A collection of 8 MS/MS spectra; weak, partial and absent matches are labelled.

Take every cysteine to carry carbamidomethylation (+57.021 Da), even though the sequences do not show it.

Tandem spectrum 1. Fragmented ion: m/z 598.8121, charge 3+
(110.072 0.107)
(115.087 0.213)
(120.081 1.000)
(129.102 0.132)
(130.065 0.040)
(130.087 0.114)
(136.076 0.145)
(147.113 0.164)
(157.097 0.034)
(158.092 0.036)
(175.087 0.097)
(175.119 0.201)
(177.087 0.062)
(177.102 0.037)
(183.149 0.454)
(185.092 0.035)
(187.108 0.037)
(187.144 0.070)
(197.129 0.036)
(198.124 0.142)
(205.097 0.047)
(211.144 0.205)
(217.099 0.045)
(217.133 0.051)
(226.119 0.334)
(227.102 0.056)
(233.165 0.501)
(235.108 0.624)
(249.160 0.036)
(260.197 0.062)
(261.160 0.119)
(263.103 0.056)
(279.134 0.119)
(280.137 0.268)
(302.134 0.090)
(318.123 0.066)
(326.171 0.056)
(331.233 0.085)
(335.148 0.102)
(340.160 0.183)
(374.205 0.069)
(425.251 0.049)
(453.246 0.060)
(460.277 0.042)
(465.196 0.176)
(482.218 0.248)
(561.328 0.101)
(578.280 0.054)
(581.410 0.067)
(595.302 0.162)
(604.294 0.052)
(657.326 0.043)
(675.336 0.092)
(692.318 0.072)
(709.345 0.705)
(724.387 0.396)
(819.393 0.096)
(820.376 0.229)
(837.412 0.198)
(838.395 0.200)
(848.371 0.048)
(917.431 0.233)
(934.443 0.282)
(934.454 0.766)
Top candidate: unidentified
Neutral mass: 1793.414 Da

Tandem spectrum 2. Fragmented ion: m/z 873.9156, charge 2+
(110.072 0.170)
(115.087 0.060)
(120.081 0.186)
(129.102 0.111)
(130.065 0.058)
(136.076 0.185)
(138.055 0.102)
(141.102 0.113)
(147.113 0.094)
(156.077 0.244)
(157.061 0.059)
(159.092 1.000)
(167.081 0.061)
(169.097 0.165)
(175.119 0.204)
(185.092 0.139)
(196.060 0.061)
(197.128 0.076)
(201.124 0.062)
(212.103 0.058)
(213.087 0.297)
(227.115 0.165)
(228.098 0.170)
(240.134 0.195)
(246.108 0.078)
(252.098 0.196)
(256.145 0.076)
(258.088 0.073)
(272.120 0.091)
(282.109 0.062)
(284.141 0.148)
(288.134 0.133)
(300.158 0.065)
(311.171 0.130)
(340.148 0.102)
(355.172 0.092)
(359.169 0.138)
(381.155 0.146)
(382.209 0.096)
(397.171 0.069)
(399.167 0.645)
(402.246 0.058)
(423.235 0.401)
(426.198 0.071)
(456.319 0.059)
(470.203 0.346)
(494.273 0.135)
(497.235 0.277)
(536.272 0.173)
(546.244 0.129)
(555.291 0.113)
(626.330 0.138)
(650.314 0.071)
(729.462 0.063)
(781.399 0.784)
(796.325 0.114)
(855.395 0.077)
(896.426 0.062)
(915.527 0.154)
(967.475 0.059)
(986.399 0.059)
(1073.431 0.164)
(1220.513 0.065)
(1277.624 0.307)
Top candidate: unknown
Neutral mass: 1745.817 Da

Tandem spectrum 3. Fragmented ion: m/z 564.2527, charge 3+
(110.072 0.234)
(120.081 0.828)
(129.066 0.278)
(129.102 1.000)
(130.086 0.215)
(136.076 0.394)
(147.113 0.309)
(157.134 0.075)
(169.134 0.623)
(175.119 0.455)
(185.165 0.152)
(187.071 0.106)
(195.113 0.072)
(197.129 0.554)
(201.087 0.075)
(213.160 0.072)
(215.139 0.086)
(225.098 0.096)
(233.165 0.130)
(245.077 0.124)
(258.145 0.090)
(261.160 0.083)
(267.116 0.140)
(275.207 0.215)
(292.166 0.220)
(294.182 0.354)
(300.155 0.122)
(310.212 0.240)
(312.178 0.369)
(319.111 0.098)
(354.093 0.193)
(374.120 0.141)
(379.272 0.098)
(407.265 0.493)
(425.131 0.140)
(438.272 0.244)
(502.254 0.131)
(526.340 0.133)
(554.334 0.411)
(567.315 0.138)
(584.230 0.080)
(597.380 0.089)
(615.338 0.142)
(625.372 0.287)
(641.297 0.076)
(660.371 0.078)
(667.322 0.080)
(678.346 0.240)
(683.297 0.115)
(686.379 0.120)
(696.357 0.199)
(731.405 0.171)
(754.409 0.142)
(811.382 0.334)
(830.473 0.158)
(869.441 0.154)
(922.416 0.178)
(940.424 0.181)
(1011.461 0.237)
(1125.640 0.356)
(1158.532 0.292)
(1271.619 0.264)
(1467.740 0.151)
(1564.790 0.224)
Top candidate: SHTEEVMNMIEDQK
Confidence in the match: 0.70
Neutral mass: 1689.736 Da
Labelled peaks: 110.072 = imm. H | 129.102 = y1-H2O+ | 130.086 = y1-NH3+ | 147.113 = y1+ | 225.098 = b2+ | 258.145 = y2-NH3+ | 584.230 = b5+ | 683.297 = b6+

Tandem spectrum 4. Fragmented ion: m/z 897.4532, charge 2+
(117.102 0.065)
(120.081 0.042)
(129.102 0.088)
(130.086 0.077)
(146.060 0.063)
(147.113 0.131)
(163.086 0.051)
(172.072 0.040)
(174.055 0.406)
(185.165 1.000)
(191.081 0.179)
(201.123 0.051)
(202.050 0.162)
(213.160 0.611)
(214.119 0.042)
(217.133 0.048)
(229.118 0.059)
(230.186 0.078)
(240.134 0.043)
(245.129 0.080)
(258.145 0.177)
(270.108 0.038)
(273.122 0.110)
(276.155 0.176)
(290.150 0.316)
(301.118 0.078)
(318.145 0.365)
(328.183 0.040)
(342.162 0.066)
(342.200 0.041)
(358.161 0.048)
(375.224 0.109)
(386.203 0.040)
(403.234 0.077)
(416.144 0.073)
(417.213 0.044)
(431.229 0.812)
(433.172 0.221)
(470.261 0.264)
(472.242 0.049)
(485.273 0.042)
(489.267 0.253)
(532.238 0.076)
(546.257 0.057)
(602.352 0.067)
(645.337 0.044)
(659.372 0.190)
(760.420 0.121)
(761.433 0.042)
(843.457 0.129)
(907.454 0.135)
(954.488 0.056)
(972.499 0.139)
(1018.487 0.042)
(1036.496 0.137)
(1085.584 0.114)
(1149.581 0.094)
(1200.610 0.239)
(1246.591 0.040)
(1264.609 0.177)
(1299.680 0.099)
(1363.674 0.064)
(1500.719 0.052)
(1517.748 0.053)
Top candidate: IVDNPNNAAPELGNVEK
Confidence in the match: 0.85
Matched intensity: 33%
Neutral mass: 1792.892 Da
Labelled peaks: 129.102 = y1-H2O+ | 130.086 = y1-NH3+ | 147.113 = y1+ | 185.165 = a2+ | 213.160 = b2+ | 240.134 = internal AAP | 258.145 = y2-H2O+ | 276.155 = y2+ | 328.183 = b3+ | 375.224 = y3+ | 472.242 = y4-NH3+ | 489.267 = y4+ | 659.372 = y6+

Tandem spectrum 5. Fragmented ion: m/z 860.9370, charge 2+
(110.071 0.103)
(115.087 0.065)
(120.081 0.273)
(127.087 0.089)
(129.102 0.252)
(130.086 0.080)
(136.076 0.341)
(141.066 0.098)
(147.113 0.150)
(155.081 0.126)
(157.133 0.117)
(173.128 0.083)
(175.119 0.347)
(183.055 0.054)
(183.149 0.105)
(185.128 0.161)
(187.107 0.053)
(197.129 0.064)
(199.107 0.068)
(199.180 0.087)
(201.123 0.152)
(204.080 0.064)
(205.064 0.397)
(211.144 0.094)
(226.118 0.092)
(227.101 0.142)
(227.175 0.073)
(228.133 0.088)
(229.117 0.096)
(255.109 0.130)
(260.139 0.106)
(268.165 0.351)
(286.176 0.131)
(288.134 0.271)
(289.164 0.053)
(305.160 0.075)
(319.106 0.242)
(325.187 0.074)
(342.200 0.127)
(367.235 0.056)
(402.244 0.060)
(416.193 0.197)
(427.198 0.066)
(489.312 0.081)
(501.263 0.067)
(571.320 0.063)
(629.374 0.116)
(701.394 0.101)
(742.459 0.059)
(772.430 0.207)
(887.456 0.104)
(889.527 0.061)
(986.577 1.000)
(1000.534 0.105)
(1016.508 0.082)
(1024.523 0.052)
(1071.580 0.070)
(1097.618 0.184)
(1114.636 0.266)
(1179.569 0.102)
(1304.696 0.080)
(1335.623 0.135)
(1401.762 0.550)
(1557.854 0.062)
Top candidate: unidentified
Neutral mass: 1719.859 Da

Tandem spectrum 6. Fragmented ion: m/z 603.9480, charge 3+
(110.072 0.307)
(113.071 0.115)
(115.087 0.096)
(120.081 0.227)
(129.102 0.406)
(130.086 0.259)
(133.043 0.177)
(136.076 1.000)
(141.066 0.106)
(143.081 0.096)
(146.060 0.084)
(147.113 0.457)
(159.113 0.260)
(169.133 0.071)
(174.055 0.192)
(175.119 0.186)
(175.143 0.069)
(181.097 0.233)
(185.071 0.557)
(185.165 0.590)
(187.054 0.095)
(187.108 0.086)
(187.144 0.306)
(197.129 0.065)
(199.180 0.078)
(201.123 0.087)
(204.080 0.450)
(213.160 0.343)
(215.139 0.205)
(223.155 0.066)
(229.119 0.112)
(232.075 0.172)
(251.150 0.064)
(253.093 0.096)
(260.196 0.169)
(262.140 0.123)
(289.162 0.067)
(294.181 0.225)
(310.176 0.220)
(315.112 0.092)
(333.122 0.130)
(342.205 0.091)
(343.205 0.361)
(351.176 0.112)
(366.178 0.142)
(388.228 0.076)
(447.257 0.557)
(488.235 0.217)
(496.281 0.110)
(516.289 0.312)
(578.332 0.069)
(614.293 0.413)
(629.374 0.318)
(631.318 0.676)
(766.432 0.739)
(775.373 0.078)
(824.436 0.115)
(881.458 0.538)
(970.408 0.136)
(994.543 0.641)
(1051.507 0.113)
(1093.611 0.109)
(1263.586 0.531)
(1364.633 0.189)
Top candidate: no peptide assigned
Neutral mass: 1808.822 Da

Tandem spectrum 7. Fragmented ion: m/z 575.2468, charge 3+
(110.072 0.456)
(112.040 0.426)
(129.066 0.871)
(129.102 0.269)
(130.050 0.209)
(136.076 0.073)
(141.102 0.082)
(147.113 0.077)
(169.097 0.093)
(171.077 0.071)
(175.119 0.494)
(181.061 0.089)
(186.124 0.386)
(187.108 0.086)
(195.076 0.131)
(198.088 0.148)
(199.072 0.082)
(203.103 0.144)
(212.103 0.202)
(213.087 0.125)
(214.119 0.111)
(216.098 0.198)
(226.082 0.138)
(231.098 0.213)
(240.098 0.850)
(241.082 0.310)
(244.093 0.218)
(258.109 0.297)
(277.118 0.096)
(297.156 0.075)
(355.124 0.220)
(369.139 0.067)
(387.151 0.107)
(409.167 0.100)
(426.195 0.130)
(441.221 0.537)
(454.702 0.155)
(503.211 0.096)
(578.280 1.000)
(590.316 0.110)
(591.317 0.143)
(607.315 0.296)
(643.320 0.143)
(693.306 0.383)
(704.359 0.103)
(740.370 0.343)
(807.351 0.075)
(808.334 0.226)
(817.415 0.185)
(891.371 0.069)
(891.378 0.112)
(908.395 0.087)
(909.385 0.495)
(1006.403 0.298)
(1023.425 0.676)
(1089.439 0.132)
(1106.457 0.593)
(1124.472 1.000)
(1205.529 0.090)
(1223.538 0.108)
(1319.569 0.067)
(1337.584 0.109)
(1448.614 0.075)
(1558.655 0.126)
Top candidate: no peptide assigned
Neutral mass: 1722.719 Da

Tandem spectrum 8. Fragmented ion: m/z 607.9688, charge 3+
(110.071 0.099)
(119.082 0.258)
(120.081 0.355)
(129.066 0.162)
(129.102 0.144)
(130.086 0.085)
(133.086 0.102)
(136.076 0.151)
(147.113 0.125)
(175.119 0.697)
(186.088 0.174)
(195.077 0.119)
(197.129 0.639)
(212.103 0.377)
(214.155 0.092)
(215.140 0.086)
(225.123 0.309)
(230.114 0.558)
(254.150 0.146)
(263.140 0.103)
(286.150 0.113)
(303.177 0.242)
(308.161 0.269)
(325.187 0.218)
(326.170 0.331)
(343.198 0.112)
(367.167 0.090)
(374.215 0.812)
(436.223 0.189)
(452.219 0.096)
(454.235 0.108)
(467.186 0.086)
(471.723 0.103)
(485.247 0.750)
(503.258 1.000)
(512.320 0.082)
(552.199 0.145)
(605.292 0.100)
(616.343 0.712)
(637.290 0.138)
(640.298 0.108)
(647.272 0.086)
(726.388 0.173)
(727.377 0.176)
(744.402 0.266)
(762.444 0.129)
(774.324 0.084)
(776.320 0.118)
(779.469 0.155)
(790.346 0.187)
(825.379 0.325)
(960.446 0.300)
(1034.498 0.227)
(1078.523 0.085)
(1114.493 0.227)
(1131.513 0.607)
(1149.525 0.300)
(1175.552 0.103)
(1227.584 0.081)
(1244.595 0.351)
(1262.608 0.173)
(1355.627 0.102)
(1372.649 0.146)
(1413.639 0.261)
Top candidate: no confident match
Neutral mass: 1820.885 Da

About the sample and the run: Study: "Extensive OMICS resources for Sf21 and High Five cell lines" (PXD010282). The study covers Spodoptera frugiperda and Trichoplusia ni. Proteins were subjected to digestion with trypsin. The peak lists were processed by MaxQuant, which moves fragments of known charge to their 1+ m/z.